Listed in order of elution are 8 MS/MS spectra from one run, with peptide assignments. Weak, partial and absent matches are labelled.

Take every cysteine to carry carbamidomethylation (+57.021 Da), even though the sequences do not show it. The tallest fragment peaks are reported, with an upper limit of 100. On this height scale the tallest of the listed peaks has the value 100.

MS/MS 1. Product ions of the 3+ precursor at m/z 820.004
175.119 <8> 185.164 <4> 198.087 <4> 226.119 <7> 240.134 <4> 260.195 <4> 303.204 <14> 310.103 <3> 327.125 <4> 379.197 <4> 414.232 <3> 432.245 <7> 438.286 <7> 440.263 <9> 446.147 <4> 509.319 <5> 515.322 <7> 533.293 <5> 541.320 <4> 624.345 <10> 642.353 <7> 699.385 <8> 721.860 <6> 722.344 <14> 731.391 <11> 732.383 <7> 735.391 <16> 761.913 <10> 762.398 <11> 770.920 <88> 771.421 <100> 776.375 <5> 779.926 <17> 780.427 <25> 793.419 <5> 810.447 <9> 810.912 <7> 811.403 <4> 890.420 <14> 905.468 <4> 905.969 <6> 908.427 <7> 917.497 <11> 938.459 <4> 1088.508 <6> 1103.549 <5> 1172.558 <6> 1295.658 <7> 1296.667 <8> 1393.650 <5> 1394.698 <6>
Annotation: y1+ (175.119); y4+ (440.263); y5+ (541.320); y6+ (642.353); y7+ (699.385); b3+ (226.119); y6-H2O+ (624.345); b10-H3PO4+ (811.403)
Matches:
1. AGPPPS[+79.9663]PGAPSDDDDDDAGTTPPAR isolated at M+2, probability 65%
2. AGPPPSPGAPS[+79.9663]DDDDDDAGTTPPAR isolated at M+2, probability 20%
3. anything else, probability 15%

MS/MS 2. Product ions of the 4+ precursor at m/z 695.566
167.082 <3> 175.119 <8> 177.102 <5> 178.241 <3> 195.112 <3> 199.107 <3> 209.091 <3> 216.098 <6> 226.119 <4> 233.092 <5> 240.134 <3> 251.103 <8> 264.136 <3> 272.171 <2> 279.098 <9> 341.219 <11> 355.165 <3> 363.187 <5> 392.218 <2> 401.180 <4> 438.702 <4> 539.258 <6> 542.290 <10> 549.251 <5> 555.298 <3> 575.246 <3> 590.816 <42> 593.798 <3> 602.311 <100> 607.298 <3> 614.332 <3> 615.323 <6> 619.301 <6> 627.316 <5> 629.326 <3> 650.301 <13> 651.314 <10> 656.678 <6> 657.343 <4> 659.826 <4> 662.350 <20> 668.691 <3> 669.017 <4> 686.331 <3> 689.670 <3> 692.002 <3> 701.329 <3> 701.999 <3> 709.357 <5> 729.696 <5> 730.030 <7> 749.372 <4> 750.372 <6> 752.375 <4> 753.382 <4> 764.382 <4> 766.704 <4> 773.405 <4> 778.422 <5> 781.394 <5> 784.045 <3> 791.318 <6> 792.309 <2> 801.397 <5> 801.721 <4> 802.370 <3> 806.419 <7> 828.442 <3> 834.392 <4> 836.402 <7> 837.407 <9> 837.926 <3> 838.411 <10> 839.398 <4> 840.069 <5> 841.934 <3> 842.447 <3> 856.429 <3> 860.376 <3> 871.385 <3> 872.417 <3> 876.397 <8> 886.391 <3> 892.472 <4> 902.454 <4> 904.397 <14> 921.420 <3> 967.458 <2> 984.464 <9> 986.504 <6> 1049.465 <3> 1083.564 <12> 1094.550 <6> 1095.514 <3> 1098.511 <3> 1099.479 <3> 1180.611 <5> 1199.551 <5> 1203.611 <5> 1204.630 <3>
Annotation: y1+ (175.119); y10+ (1203.611); y10++ (602.311); y11++ (659.826); y12++ (709.357); y13++ (773.405); y14++ (837.926); y15++ (902.454); b2+ (279.098); y10-NH3++ (593.798); y11-NH3++ (651.314); a2+ (251.103)
Matches:
1. YDSQLS[+79.9663]SNEEKVDPGERPESYLR isolated at M+1, probability 35%
2. YDS[+79.9663]QLSSNEEKVDPGERPESYLR isolated at M+1, probability 30%
3. YDSQLSS[+79.9663]NEEKVDPGERPESYLR isolated at M+1, probability 20%

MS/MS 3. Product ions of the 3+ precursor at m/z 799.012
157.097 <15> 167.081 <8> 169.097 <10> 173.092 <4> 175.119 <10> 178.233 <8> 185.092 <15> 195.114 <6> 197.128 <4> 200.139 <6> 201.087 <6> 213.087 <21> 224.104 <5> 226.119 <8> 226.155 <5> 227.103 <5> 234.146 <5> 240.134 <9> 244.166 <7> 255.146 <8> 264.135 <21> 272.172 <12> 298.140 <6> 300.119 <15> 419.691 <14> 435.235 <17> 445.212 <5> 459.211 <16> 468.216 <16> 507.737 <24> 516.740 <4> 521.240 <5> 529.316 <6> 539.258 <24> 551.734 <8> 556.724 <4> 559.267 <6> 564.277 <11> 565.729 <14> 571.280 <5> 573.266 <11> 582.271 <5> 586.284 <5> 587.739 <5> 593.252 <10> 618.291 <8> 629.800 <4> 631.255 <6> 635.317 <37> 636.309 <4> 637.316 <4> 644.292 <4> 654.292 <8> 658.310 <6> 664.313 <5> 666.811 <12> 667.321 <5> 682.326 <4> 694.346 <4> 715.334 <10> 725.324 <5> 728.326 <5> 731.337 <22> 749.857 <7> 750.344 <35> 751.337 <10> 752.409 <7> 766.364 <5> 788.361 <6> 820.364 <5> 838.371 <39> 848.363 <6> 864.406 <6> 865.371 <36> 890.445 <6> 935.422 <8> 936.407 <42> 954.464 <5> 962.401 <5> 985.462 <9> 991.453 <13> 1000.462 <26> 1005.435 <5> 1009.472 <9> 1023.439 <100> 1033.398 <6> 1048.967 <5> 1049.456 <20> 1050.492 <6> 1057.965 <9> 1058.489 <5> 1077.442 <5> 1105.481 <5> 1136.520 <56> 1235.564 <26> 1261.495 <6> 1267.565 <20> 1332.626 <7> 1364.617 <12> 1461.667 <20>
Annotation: nothing assigned
Matches: none found

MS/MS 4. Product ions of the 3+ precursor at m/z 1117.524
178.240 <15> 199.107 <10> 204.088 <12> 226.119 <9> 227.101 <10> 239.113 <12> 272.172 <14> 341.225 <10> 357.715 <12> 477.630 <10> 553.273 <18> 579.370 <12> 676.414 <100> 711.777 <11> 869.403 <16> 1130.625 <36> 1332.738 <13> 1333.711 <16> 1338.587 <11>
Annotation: y2+ (272.172); y5+ (579.370); y6+ (676.414); y11+ (1130.625); y13+ (1332.738); b2+ (239.113); b5+ (553.273); b8+ (869.403); TP internal (199.107); PAG internal (226.119)
Matches:
1. THTNVMNATS[+79.9663]PPAGSNGNSVTTPGNSVPPPLPR isolated at M+1, probability 35%
2. THTNVMNAT[+79.9663]SPPAGSN[+0.9840]GNSVTTPGNSVPPPLPR, probability 30%
3. THTNVMNATSPPAGS[+79.9663]NGNSVTTPGNSVPPPLPR isolated at M+1, probability 5%
4. THTNVMNAT[+79.9663]SPPAGSNGN[+0.9840]SVTTPGNSVPPPLPR, probability 5%
5. anything else, probability 25%

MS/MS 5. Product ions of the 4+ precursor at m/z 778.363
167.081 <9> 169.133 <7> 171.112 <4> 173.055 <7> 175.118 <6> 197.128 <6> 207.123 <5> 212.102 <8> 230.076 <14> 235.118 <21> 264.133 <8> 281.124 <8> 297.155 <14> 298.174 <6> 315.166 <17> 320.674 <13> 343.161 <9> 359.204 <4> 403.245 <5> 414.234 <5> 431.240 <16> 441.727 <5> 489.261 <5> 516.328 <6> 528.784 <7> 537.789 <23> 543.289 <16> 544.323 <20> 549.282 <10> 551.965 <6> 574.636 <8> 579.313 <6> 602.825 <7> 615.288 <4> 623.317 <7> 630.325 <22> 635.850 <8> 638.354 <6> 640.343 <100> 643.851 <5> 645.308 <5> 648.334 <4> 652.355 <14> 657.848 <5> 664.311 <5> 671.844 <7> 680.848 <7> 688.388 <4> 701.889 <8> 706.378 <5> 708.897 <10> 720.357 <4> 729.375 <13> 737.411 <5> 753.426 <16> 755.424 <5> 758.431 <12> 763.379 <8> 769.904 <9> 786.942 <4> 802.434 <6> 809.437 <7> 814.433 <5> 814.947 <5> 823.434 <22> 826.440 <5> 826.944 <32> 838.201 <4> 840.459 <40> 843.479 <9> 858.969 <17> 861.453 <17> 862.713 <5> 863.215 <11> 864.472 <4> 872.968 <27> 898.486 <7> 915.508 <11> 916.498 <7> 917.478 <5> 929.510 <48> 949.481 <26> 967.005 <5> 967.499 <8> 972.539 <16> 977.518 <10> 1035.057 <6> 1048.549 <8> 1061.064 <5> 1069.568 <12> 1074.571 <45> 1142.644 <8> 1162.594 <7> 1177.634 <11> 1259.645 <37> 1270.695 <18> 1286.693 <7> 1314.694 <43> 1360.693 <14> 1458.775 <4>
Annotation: nothing assigned
Matches: no reliable match

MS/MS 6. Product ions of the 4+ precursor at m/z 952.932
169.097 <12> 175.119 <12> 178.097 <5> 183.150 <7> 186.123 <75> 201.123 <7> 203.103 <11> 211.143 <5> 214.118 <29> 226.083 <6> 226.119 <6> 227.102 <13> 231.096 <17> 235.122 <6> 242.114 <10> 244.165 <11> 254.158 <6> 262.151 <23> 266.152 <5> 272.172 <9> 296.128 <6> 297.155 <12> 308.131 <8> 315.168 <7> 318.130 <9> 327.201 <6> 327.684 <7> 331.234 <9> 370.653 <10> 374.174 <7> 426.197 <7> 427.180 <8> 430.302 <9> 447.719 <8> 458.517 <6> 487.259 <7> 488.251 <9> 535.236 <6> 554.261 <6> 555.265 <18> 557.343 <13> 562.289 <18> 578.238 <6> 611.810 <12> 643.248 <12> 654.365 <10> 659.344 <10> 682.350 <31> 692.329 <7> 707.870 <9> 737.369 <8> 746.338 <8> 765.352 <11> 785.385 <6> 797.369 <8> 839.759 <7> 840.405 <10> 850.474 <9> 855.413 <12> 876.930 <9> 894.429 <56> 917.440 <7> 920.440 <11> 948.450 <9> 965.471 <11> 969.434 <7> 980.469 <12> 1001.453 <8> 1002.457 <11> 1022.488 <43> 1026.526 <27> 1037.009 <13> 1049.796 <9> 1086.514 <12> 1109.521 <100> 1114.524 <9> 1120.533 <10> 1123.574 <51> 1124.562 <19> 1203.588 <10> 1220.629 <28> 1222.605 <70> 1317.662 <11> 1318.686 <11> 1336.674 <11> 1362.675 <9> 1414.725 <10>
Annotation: y1+ (175.119); y5+ (557.343); y9+ (1026.526); y10+ (1123.574); y10++ (562.289); y11+ (1220.629); y12+ (1317.662); y12++ (659.344); y13+ (1414.725); y13++ (707.870); y18++ (980.469); b5+ (487.259); y3-H2O++ (186.123); y11-NH3+ (1203.588); a3+ (244.165); EEPA internal (427.180); PPSS[+79.9663]PP internal (643.248)
Matches:
1. TLGSQSFNTSDSTMLT[+79.9663]PPSS[+79.9663]PPPPPPPNEEPATLR isolated at M+1, probability 15%
2. TLGSQS[+79.9663]FNTSDSTMLTPPSS[+79.9663]PPPPPPPNEEPATLR isolated at M+1, probability 10%
3. TLGS[+79.9663]QSFNTSDSTMLTPPSS[+79.9663]PPPPPPPNEEPATLR isolated at M+1, probability 10%
4. TLGSQSFNTS[+79.9663]DSTMLTPPSS[+79.9663]PPPPPPPNEEPATLR isolated at M+1, probability 5%
5. anything else, probability 60%

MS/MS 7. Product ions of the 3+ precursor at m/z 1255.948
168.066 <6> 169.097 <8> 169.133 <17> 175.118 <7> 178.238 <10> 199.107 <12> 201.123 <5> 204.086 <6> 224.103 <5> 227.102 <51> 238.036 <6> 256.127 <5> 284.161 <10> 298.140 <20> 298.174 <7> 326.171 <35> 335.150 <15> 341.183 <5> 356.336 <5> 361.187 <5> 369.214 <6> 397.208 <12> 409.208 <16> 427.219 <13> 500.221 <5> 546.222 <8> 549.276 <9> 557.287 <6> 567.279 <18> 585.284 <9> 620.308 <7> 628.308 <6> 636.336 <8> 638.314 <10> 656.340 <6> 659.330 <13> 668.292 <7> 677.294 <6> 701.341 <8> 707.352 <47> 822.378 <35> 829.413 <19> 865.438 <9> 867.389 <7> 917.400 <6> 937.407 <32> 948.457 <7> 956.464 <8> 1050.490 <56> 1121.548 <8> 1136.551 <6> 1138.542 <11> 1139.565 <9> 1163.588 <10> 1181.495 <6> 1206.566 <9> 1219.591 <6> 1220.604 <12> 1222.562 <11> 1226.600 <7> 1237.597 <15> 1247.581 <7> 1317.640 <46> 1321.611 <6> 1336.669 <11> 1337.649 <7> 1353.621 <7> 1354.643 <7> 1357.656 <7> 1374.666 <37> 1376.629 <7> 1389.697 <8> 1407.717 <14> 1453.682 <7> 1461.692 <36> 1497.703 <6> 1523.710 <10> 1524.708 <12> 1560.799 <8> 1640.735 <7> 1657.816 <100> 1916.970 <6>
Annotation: y1+ (175.118); y2+ (335.150); y4+ (549.276); y5+ (620.308); y6+ (707.352); y7+ (822.378); y8+ (937.407); y9+ (1050.490); y10+ (1163.588); y11+ (1220.604); y12+ (1317.640); y12++ (659.330); y13+ (1374.666); y14+ (1461.692); y15+ (1560.799); y16+ (1657.816); y16++ (829.413); y19+ (1916.970); y22++ (1121.548); b4+ (369.214); b8+ (701.341); b16+ (1523.710); y13-NH3+ (1357.656); AP internal (169.097); PE-CO internal (199.107); VT internal (201.123); PE internal (227.102); PVS internal (284.161); APE internal (298.140); PEV internal (326.171); PVSG internal (341.183); VAPE internal (397.208); PEVT internal (427.219); PEVTSA internal (585.284); b16+ isotope (1524.708)
Matches:
1. LASPSGSTS[+79.9663]SGLEVVAPEVTSAPVSGPGILDDSATICR isolated at M+1, probability 25%
2. LASPSGSTSS[+79.9663]GLEVVAPEVTSAPVSGPGILDDSATICR isolated at M+1, probability 25%
3. LAS[+79.9663]PSGSTSSGLEVVAPEVTSAPVSGPGILDDSATICR isolated at M+1, probability 15%
4. LASPSGS[+79.9663]TSSGLEVVAPEVTSAPVSGPGILDDSATICR isolated at M+1, probability 15%
5. anything else, probability 20%

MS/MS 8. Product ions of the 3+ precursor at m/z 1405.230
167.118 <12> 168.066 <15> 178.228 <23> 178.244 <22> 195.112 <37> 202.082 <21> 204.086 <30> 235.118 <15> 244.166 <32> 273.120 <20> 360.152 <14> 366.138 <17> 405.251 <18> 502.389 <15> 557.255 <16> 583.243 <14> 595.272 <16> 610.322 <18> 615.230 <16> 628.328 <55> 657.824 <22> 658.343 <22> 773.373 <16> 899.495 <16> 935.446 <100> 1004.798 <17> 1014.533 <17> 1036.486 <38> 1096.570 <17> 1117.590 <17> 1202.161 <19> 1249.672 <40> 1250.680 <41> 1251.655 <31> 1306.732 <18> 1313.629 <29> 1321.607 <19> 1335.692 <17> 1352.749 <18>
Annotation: y5+ (595.272); y9+ (935.446); y10+ (1036.486); b2+ (202.082); b3+ (273.120); b4+ (360.152); PSWW internal (557.255)
Matches:
1. SNASN[+0.9840]AS[+79.9663]PTSPSWWSSDDNLDGDMCLYHTPSGVMTMGR isolated at M+1, probability 35%
2. SNASNAS[+79.9663]PTSPSWWSSDDN[+0.9840]LDGDMCLYHTPSGVMTMGR isolated at M+1, probability 10%
3. anything else, probability 55%

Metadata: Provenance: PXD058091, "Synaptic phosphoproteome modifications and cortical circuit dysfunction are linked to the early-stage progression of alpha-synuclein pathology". This sample is of Mus musculus origin. Conditions of this sample: strain: C57; material: sensorimotor cortex homogenate; treatment: alpha-synuclein preformed fibrils; time: 3 months post-injection; extract: phosphopeptide enrichment (PolyMAC). Proteins were cut into peptides with trypsin. Data were collected with HCD fragmentation on Orbitrap Fusion Lumos.